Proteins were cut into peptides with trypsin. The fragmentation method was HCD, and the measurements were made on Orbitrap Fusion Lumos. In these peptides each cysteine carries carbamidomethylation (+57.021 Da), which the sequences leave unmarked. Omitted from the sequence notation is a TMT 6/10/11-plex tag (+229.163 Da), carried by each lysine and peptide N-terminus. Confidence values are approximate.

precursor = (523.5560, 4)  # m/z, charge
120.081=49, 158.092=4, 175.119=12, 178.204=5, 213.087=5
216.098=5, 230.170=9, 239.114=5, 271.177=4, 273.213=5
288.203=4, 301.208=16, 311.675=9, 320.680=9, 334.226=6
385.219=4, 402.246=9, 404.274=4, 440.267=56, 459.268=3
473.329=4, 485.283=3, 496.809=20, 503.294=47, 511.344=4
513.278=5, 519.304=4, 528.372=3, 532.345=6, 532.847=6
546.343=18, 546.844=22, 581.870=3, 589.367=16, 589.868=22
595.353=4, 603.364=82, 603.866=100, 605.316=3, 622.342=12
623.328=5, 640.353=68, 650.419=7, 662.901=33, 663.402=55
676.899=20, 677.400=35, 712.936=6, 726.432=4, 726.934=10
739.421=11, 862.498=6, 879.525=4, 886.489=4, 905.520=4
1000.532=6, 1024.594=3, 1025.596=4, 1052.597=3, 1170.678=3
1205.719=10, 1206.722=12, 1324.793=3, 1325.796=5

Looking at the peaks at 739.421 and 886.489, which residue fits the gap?
The gap comes to 147.068. The residue that fits is phenylalanine (F), residue mass 147.068.

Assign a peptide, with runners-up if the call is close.
* APIRPDIVNFVHTNLR (0.99)

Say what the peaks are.
120.08 immonium F | 158.09 y1-NH3 | 175.12 y1 | 213.09 PD internal | 216.10 TN internal | 230.17 tag ion | 239.11 HT internal | 271.18 y2-NH3 | 273.21 a1 | 288.20 y2 | 301.21 b1 | 311.68 y5-H2O^2+ | 320.68 y5^2+ | 334.23 b4^2+ | 385.22 y3-NH3 | 402.25 y3 | 440.27 b6^2+ | 485.28 y4-H2O | 496.81 b7^2+ | 503.29 y4 | 511.34 b3 | 519.30 parent-NH3^4+ | 546.34 b8^2+ | 546.84 b8^2+ M+1 | 603.36 b9^2+ | 603.87 b9^2+ M+1 | 622.34 y5-H2O | 623.33 y5-NH3 | 640.35 y5 | 650.42 b4-NH3 | 676.90 b10^2+ | 726.43 b11^2+ | 739.42 y6 | 862.50 b6-NH3 | 879.53 b6 | 886.49 y7 | 1000.53 y8 | 1205.72 b9 | 1206.72 b9 M+1

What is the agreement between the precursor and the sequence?
Computed m/z 523.5561, giving -0.1 ppm error.

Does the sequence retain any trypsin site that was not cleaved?
Zero.

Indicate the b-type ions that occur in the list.
b1, b3, b4, b6, b7, b8, b9, b10 and b11.